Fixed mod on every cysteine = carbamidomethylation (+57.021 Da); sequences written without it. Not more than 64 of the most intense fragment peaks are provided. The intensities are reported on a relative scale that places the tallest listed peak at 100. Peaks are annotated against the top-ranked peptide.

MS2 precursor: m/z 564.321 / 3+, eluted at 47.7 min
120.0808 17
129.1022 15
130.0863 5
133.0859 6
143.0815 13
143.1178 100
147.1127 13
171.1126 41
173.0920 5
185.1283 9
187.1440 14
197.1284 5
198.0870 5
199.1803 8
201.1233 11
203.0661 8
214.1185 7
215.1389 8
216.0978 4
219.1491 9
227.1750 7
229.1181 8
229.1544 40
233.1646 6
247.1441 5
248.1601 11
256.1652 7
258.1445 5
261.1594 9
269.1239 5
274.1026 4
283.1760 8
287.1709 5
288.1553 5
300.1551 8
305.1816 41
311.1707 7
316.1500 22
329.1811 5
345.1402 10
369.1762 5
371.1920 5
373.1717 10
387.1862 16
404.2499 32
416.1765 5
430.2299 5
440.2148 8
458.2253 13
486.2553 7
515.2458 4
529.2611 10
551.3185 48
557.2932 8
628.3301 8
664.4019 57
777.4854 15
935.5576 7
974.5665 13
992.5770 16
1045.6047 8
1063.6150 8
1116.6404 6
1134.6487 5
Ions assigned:
| m/z | ion |
|---|---|
| 147.1127 | y1 +K |
| 248.1601 | y2 +T |
| 305.1816 | y3 +G |
| 404.2499 | y4 +V |
| 551.3185 | y5 +F |
| 664.4019 | y6 +L |
| 777.4854 | y7 +I |
| 935.5576 | y9 +GT |
| 992.5770 | y10 +G |
| 1063.6150 | y11 +A |
| 1134.6487 | y12 +A |
| 171.1126 | b2 +AV |
| 258.1445 | b3 +S |
| 373.1717 | b4 +D |
| 486.2553 | b5 +I |
| 557.2932 | b6 +A |
| 628.3301 | b7 +A |
| 129.1022 | y1-H2O |
| 130.0863 | y1-NH3 |
| 287.1709 | y3-H2O |
| 288.1553 | y3-NH3 |
| 974.5665 | y10-H2O |
| 1045.6047 | y11-H2O |
| 1116.6404 | y12-H2O |
| 143.1178 | a2 |
| 143.0815 | internal-AA |
| 185.1283 | internal-IA |
| 187.1440 | internal-TI-CO |
| 197.1284 | internal-TI-H2O |
| 198.0870 | internal-GGT-H2O |
| 199.1803 | internal-IL-CO |
| 201.1233 | internal-DI-CO |
| 203.0661 | internal-SD |
| 214.1185 | internal-AAA |
| 215.1389 | internal-TI |
| 216.0978 | internal-GGT |
| 219.1491 | internal-FV-CO |
| 227.1750 | internal-IL |
| 229.1181 | internal-DI |
| 233.1646 | internal-LF-CO |
| 247.1441 | internal-FV |
| 256.1652 | internal-IAA |
| 261.1594 | internal-LF |
| 300.1551 | internal-DIA |
| 316.1500 | internal-SDI |
| 329.1811 | internal-GGTI |
| 371.1920 | internal-DIAA |
| 387.1862 | internal-SDIA |
| 120.0808 | imm. F |
Suggested sequence: AVSDIAAAGGTILFVGTK
Certainty: 99%
Modified residues: none | Calculated mass: 1689.9301 Da | Intensity explained: 84% | Source protein: Small ribosomal subunit protein uS2 (rpsB, A0AAQ2UBM2) | Taxon: Roseburia intestinalis | Measured neutral mass: 1689.941 Da | Stretches of unproven order: A1-V2, G10-T11

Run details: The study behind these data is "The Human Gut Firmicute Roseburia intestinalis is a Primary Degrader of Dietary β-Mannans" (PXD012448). Source organism: Roseburia intestinalis L1-82. Conditions of this sample: strain: L1-82; genome: PRJNA30005; medium: YCFA with 0.5% acetylated galactoglucomannan; time: mid-exponential phase. Protein cleavage by trypsin. For these measurements the instrument was Q Exactive and fragmentation was done by HCD.